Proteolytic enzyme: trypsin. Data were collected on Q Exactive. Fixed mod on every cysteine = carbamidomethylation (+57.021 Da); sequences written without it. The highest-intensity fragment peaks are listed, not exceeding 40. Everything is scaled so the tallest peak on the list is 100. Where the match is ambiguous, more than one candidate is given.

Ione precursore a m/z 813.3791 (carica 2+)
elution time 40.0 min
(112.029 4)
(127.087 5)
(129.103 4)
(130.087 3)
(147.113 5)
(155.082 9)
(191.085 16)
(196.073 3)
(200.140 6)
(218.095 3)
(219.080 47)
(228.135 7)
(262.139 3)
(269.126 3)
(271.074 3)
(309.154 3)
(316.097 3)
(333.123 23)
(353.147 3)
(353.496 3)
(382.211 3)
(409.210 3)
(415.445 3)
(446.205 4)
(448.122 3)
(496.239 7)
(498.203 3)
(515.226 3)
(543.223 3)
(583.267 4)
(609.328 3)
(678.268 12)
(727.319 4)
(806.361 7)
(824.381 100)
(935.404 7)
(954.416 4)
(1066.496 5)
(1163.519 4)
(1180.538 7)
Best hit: M(ox)ANLNLEPGSSSFDK (0.99)
Modifications: oxidation on M1; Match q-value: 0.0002; Protein match: TldD/PmbA (TPE_1904, S6A0U9); Protein positions: 369-383
Peak assignments:
| m/z | ion |
|---|---|
| 147.11 | y1 |
| 262.14 | y2 |
| 409.21 | y3 |
| 496.24 | y4 |
| 583.27 | y5 |
| 727.32 | y7 |
| 824.38 | y8 |
| 1066.50 | y10 |
| 1180.54 | y11 |
| 219.08 | b2 |
| 333.12 | b3 |
| 446.21 | b4 |
| 129.10 | y1-H2O |
| 130.09 | y1-NH3 |
| 806.36 | y8-H2O |
| 935.40 | y9-H2O |
| 1163.52 | y11-NH3 |
| 155.08 | b2-CH4SO |
| 269.13 | b3-CH4SO |
| 316.10 | b3-NH3 |
| 382.21 | b4-CH4SO |
| 543.22 | b5-NH3 |
| 191.09 | a2 |
| 200.14 | int(NL-CO) |
| 228.14 | int(NL) |